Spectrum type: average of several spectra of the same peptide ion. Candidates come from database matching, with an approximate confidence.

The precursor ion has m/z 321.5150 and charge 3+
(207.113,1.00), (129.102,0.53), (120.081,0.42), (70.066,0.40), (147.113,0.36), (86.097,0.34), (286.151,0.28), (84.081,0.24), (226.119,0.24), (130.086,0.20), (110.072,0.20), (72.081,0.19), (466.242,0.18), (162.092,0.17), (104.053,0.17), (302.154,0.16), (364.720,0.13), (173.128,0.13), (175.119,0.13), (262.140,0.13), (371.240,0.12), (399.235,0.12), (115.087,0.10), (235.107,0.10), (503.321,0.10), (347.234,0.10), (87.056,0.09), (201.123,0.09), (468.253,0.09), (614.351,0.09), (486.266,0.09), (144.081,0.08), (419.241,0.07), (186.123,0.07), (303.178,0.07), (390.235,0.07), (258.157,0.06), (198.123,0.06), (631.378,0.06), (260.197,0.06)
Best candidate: SFPQLKDK
Conf.: almost certain
Modifications: none
Elemental formula: C44H71N11O13
Calculated mass: 961.5233 Da
Protein: Acetate kinase (ackA, P0A6A3)
Protein's organism: Escherichia coli
Order not shown by the fragments: S1-F2
Ion assignments: {"P immonium": 70.066, "K-NH3 immonium": 84.081, "L/I immonium": 86.097, "F immonium": 120.081, "y1-H2O": 129.102, "y1-NH3": 130.086, "y1": 147.113, "int. PQ-CO": 198.123, "a2": 207.113, "int. PQ": 226.119, "b2": 235.107, "y2": 262.140, "y6++": 364.720, "y3": 390.235, "int. FPQL": 486.266, "y4": 503.321, "y5-NH3": 614.351, "y5": 631.378}

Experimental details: The biological material was derived from Escherichia coli. The fragmentation method was HCD.